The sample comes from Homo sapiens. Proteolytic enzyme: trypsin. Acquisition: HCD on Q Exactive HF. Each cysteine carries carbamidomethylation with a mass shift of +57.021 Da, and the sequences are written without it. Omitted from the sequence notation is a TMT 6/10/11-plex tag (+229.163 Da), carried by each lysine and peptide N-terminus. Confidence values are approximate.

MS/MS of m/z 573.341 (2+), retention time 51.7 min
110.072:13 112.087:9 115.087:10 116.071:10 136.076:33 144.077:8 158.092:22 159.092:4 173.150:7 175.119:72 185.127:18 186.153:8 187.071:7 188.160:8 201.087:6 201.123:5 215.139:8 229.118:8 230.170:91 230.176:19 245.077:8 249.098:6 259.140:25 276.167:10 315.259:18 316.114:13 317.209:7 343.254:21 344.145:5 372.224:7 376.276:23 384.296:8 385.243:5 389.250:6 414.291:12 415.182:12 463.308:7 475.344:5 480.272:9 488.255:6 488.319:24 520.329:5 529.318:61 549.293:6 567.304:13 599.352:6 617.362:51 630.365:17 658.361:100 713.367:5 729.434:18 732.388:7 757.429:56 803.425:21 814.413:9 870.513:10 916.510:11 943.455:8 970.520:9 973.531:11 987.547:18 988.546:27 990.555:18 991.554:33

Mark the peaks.
175.119 = y1 +R | 276.167 = y2 +T | 389.250 = y3 +I | 488.319 = y4 +V | 617.362 = y5 +E | 732.388 = y6 +D | 803.425 = y7 +A | 343.254 = b1 +L | 414.291 = b2 +A | 529.318 = b3 +D | 658.361 = b4 +E | 757.429 = b5 +V | 870.513 = b6 +I | 158.092 = y1-NH3 | 259.140 = y2-NH3 | 372.224 = y3-NH3 | 599.352 = y5-H2O | 315.259 = a1 | 630.365 = a4 | 729.434 = a5 | 187.071 = int AD | 201.123 = int EV-CO | 215.139 = int IT | 229.118 = int EV | 245.077 = int DE | 316.114 = int ADE | 344.145 = int DEV | 415.182 = int ADEV | 112.087 = imm R-NH3 | 230.170 = intact tag

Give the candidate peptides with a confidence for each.
  LADEVITR: 99%

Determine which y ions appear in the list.
y1, y2, y3, y4, y5, y6 and y7.

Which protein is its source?
DDB1- and CUL4-associated factor 6 (DCAF6, Q58WW2), residues 801 to 808.

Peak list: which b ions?
b1, b2, b3, b4, b5 and b6.